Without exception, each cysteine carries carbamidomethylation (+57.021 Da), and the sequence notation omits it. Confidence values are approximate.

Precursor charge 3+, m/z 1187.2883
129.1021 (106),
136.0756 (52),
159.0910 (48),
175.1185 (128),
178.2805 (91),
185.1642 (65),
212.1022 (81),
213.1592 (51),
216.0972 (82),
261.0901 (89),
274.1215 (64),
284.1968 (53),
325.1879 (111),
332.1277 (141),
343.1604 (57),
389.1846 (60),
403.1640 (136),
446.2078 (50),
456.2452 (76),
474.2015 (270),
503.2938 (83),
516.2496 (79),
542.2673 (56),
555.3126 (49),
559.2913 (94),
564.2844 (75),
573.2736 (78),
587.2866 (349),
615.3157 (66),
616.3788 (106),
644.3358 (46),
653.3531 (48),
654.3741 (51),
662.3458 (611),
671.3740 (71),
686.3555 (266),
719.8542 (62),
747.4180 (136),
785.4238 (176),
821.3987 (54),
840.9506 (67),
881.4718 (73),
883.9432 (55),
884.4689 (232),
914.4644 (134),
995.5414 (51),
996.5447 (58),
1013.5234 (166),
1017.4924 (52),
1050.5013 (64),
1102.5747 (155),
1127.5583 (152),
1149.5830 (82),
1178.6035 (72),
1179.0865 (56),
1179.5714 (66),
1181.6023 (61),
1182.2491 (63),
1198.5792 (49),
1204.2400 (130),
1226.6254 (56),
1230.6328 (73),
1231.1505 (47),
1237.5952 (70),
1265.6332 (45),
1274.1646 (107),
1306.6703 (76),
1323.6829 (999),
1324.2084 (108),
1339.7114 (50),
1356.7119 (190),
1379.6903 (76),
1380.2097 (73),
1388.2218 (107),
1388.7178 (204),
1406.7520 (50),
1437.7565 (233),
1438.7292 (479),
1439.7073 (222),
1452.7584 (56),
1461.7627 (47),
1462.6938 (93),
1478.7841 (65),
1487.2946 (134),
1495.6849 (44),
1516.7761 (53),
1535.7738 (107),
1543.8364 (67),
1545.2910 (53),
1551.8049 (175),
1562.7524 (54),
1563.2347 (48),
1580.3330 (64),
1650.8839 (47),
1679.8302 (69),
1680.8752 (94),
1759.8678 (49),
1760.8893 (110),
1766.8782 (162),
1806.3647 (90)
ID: AAMEALVVEVSKQPNIISQLDPVNEHMLNTIR, probability 99%
Modified residues: none
Elemental formula: C154H259N43O49S2
Calculated monoisotopic mass: 3558.8538 Da
Precursor mass error: -3.0 ppm
Matched intensity: 64%
Bonds covered: 23 of 31
Source protein: ATP-dependent RNA helicase A (Dhx9, O70133)
Position in protein: 1106-1137
Precursor neutral mass: 3558.843 Da
Annotation: 175.1185 y1+, 503.2938 y4+, 616.3788 y5+, 747.4180 y6+, 884.4689 y7+, 1127.5583 y9+, 564.2844 y9++, 1226.6254 y10+, 1323.6829 y11+, 662.3458 y11++, 719.8542 y12++, 1551.8049 y13+, 1679.8302 y14+, 1766.8782 y15+, 883.9432 y15++, 1102.5747 y19++, 1388.2218 y24++, 1437.7565 y25++, 1487.2946 y26++, 1543.8364 y27++, 274.1215 b3+, 403.1640 b4+, 474.2015 b5+, 587.2866 b6+, 686.3555 b7+, 785.4238 b8+, 914.4644 b9+, 1013.5234 b10+, 1356.7119 b13+, 1680.8752 b16+, 840.9506 b16++, 1274.1646 b24++, 1306.6703 y11-NH3+, 1478.7841 y26-NH3++, 446.2078 a5+, 559.2913 a6+, 1181.6023 precursor-NH3+++, 185.1642 LV-CO internal, 212.1022 PN internal, 213.1592 LV internal, 216.0972 SQ internal, 261.0901 ME internal, 284.1968 ALV internal, 325.1879 PNI internal, 332.1277 AME internal, 343.1604 VNE internal, 1388.7178 y24++ iso1

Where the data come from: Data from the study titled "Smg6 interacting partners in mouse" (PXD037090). The biological material was derived from Mus musculus. Recorded for this sample: material: chromatoid body from testis; genotype: control (Smg6 floxed, Ngn3-Cre negative); extract: DDX4 immunoprecipitation (chromatoid body isolation). Digest: trypsin. Note that the data were acquired on LTQ Orbitrap Elite with HCD fragmentation.